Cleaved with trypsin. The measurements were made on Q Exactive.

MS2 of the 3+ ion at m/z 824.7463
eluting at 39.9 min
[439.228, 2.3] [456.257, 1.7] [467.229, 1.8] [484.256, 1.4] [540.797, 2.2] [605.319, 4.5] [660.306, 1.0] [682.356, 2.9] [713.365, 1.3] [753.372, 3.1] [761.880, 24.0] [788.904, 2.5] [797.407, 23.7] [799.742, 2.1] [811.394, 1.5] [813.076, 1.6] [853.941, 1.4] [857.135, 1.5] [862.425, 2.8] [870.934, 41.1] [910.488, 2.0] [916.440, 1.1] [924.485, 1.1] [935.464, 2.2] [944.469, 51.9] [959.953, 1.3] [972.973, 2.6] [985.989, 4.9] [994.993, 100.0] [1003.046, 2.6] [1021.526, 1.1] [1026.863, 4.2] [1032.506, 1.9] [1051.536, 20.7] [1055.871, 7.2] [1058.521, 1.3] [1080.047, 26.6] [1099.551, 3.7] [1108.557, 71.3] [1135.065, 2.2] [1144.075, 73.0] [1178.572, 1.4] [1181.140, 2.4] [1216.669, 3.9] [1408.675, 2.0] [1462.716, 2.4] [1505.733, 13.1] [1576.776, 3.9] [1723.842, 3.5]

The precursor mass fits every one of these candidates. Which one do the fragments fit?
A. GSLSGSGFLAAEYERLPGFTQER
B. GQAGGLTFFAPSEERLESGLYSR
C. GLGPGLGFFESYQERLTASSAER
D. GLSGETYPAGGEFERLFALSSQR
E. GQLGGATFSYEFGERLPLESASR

B, i.e. GQAGGLTFFAPSEERLESGLYSR.

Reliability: very high
Peak assignments:
mz,ion
456.257,a6
467.229,b6-NH3
484.256,b6
540.797,y9++
605.319,y10++
682.356,y6
753.372,y13-NH3++
761.880,y13++
797.407,y14++
811.394,y7
870.934,y15++
924.485,y8
935.464,y16-H2O++
944.469,y16++
985.989,y17-H2O++
994.993,y17++
1051.536,y18++
1080.047,y19++
1099.551,y20-H2O++
1108.557,y20++
1135.065,y21-H2O++
1144.075,y21++
1408.675,y12-NH3
1505.733,y13-NH3
1576.776,y14-NH3
1723.842,y15-NH3